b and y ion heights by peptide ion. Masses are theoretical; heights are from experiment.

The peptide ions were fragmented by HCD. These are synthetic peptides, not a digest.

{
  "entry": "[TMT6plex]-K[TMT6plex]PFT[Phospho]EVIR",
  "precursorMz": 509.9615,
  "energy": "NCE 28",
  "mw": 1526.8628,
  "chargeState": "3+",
  "peaks": [[175.1190,54,"y1"],[288.2030,26,"y2"],[294.2177,100,"b1^2+"],[387.2714,22,"y3"],[416.2783,10,"b3^2+"],[471.2282,12,"y7^2+"],[506.7853,4,"b4^2+"],[516.3140,41,"y4"],[571.3066,10,"b5^2+"],[587.4281,18,"b1"],[620.8408,33,"b6^2+"],[677.3828,23,"b7^2+"],[941.4492,13,"y7"]]
}

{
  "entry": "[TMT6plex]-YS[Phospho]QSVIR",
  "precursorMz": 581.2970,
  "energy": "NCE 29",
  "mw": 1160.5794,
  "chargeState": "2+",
  "peaks": [[175.1190,100,"y1"],[288.2030,29,"y2"],[387.2714,19,"y3"],[393.2336,21,"b1"],[474.3035,17,"y4"],[560.2319,12,"b2"],[602.3621,55,"y5"],[769.3604,3,"y6"],[775.3225,7,"b4"],[874.3909,11,"b5"],[987.4750,18,"b6"]]
}

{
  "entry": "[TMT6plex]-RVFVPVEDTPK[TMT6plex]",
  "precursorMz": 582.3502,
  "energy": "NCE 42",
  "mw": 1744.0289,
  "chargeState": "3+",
  "peaks": [[193.6393,12,"b1^2+"],[237.1679,19,"y2^2+"],[243.1735,6,"b2^2+"],[316.7077,25,"b3^2+"],[366.2419,20,"b4^2+"],[376.2757,56,"y1"],[386.2713,12,"b1"],[414.7683,67,"b5^2+"],[464.3025,12,"b6^2+"],[473.3285,100,"y2"],[485.3397,4,"b2"],[528.8238,12,"b7^2+"],[574.3762,25,"y3"],[586.3373,27,"b8^2+"],[632.4081,19,"b3"],[636.8611,2,"b9^2+"],[689.4031,10,"y4"],[731.4766,21,"b4"],[818.4457,11,"y5"],[828.5293,2,"b5"],[917.5141,3,"y6"],[927.5977,2,"b6"],[1014.5669,4,"y7"],[1056.6404,3,"b7"],[1171.6672,7,"b8"]]
}

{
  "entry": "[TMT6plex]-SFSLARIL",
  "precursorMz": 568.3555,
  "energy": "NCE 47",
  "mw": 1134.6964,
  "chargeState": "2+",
  "peaks": [[132.1019,6,"y1"],[245.1860,9,"y2"],[317.2022,28,"b1"],[401.2871,6,"y3"],[446.2661,16,"b6^2+"],[464.2707,33,"b2"],[472.3242,8,"y4"],[502.8082,1,"b7^2+"],[551.3027,100,"b3"],[585.4083,5,"y5"],[664.3867,51,"b4"],[672.4403,7,"y6"],[735.4238,30,"b5"],[819.5087,5,"y7"]]
}

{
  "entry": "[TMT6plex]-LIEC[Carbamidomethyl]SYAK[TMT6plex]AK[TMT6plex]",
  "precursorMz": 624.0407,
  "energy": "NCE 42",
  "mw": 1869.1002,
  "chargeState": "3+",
  "peaks": [[343.2543,100,"b1"],[376.2757,48,"y1"],[402.7890,8,"y3^2+"],[438.3076,12,"y4^2+"],[447.3128,51,"y2"],[456.3383,44,"b2"],[519.8392,8,"y5^2+"],[563.3552,12,"y6^2+"],[585.3809,32,"b3"],[643.3705,25,"y7^2+"],[707.8918,32,"y8^2+"],[712.4046,14,"b8^2+"],[745.4116,14,"b4"],[747.9232,5,"b9^2+"],[764.4339,32,"y9^2+"],[832.4436,15,"b5"],[875.6078,10,"y4"],[995.5070,12,"b6"],[1038.6711,5,"y5"],[1066.5441,12,"b7"],[1125.7032,5,"y6"],[1285.7339,5,"y7"],[1414.7765,2,"y8"]]
}

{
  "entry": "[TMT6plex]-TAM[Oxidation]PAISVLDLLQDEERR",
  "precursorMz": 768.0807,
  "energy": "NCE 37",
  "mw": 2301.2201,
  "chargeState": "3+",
  "peaks": [[166.1137,18,"y2^2+"],[175.1190,43,"y1"],[230.6350,14,"y3^2+"],[295.1562,65,"y4^2+"],[331.2179,41,"b1"],[352.6697,4,"y5^2+"],[402.2550,24,"b2"],[416.6990,4,"y6^2+"],[460.2627,8,"y3"],[473.2411,6,"y7^2+"],[529.7831,100,"y8^2+"],[549.2904,35,"b3"],[587.2966,6,"y9^2+"],[589.3052,16,"y4"],[643.8386,8,"y10^2+"],[693.3728,4,"y11^2+"],[704.3322,4,"y5"],[717.3802,18,"b5"],[736.8888,10,"y12^2+"],[793.4308,6,"y13^2+"],[830.4644,10,"b6"],[832.3907,4,"y6"],[877.4758,35,"y15^2+"],[917.4964,6,"b7"],[945.4749,6,"y7"],[1016.5648,4,"b8"],[1058.5588,12,"y8"],[1173.5858,4,"y9"],[1244.6758,6,"b10"]]
}

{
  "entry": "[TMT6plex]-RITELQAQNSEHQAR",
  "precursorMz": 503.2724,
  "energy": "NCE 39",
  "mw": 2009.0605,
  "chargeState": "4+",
  "peaks": [[175.1190,46,"y1"],[193.6393,3,"b1^2+"],[246.1561,18,"y2"],[256.1404,26,"y4^2+"],[364.1777,5,"y6^2+"],[365.2265,22,"b4^2+"],[374.2146,34,"y3"],[421.7685,27,"b5^2+"],[485.7978,100,"b6^2+"],[511.2736,53,"y4"],[520.7470,5,"y9^2+"],[521.3163,48,"b7^2+"],[546.2917,5,"b12^3+"],[585.3456,39,"b8^2+"],[640.3162,16,"y5"],[641.3184,4,"y11^2+"],[642.3671,31,"b9^2+"],[685.8831,8,"b10^2+"],[727.3482,17,"y6"],[729.4457,5,"b4"],[750.4044,5,"b11^2+"],[841.3911,14,"y7"]]
}

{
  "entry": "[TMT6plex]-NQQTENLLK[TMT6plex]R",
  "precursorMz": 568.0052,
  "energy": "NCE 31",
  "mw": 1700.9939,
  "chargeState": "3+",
  "peaks": [[175.1190,33,"y1"],[323.2341,4,"y3^2+"],[344.2131,11,"b1"],[379.7761,5,"y4^2+"],[436.7976,100,"y5^2+"],[472.2717,11,"b2"],[501.3189,5,"y6^2+"],[551.8427,4,"y7^2+"],[600.3303,16,"b3"],[615.8720,11,"y8^2+"],[645.4609,4,"y3"],[679.9013,36,"y9^2+"],[701.3780,9,"b4"],[764.4484,95,"b9^2+"],[830.4205,41,"b5"],[944.4635,26,"b6"],[1057.5476,5,"b7"]]
}

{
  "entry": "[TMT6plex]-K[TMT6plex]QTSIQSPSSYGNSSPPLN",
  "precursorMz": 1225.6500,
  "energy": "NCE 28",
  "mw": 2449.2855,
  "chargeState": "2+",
  "peaks": [[343.1976,4,"y3"],[440.2504,100,"y4"],[527.2824,7,"y5"],[587.4281,2,"b1"],[715.4867,2,"b2"],[751.9326,1,"b10^2+"],[785.3788,3,"y8"],[816.5344,2,"b3"],[833.4642,2,"b11^2+"],[861.9750,1,"b12^2+"],[903.5664,2,"b4"],[918.9965,5,"b13^2+"],[948.4421,1,"y9"],[962.5125,7,"b14^2+"],[1006.0284,26,"b15^2+"],[1016.6505,5,"b5"],[1054.5548,3,"b16^2+"],[1103.0812,2,"b17^2+"],[1144.7090,9,"b6"],[1159.6233,18,"b18^2+"],[1219.5590,5,"y12"],[1231.7411,12,"b7"],[1306.5909,2,"y13"],[1415.8258,1,"b9"],[1502.8579,1,"b10"],[1665.9213,2,"b11"]]
}